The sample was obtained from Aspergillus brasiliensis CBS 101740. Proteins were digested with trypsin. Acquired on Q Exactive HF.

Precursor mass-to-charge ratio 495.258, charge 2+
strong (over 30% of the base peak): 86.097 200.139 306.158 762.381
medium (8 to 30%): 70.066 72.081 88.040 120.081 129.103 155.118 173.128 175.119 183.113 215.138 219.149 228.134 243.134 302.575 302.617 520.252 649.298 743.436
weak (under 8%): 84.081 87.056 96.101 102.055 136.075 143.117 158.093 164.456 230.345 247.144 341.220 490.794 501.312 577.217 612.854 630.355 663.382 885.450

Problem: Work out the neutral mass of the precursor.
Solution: 988.501 Da, calculated as (m/z − 1.00728) × 2.

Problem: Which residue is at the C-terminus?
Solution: The residue is arginine (R).

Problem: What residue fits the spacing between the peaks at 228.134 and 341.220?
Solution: For a gap of 113.086, the match is leucine or isoleucine (L/I), with residue mass 113.084.

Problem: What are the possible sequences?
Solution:
1) NILEVDMR, probability 99%

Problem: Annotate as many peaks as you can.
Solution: 200.14 (a2), 306.16 (y2), 86.10 (Imm-L/I), 762.38 (y6), 72.08 (Imm-V), 649.30 (y5), 228.13 (b2), 520.25 (y4), 175.12 (y1), 88.04 (Imm-D), 215.14 (int(LE-28)), 243.13 (int(LE)), 102.06 (Imm-E), 341.22 (b3), 158.09 (y1-17), 87.06 (a1)

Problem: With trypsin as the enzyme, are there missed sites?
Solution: No, none.